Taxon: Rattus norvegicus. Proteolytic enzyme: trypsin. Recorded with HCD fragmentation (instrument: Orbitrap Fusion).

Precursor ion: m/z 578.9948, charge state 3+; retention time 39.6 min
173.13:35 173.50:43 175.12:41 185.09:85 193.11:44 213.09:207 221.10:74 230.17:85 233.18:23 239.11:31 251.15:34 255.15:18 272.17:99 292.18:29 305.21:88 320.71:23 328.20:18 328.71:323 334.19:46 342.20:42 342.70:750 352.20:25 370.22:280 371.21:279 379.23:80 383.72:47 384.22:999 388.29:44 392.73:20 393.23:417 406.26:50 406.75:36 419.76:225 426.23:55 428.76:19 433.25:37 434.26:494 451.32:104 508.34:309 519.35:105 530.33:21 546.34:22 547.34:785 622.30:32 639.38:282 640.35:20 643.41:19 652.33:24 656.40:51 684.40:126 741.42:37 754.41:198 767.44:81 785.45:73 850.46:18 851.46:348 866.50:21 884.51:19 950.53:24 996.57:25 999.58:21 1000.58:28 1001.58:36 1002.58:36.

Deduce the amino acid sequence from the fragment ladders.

The neutral mass calculated from the precursor m/z 578.9948 and charge 3+ is 1733.963 Da.

y ions read from the C-terminal end; the starting point is water plus a proton (19.018):
y1 451.32: +432.30 = K(+304.21)
y2 508.34: +57.02 = G
y3 639.38: +131.04 = M
y4 754.41: +115.03 = D
y5 851.46: +97.05 = P
y6 950.53: +99.07 = V
Difference between MH+ and the last y ion: 784.44 = a gap of unknown composition

b series, read from the N-terminus, starting from a proton (1.007):
b1 434.26: +433.25 = E with the terminal +304.21
b2 547.34: +113.08 = L/I
b3 684.40: +137.06 = H
b4 785.45: +101.05 = T
b5 884.51: +99.06 = V

Record: peptide (tmtpro)-EIHTVPDMGK(tmtpro), matched; mass 1733.963 Da, calculated. The masses do not tell L from I, so that choice is not read from the ladders.

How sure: 99%
Peak assignments: 451.32 [y1], 508.34 [y2], 639.38 [y3], 754.41 [y4], 851.46 [y5], 426.23 [y5++], 950.53 [y6], 434.26 [b1], 547.34 [b2], 684.40 [b3], 342.70 [b3++], 785.45 [b4], 393.23 [b4++], 884.51 [b5], 767.44 [b4-H2O], 384.22 [b4-H2O++], 866.50 [b5-H2O], 406.26 [a1], 519.35 [a2], 656.40 [a3], 185.09 [internal-PD-CO], 213.09 [internal-PD], 221.10 [internal-HT-H2O], 239.11 [internal-HT], 251.15 [internal-IH], 334.19 [internal-IHT-H2O], 352.20 [internal-IHT], 305.21 [tag ion]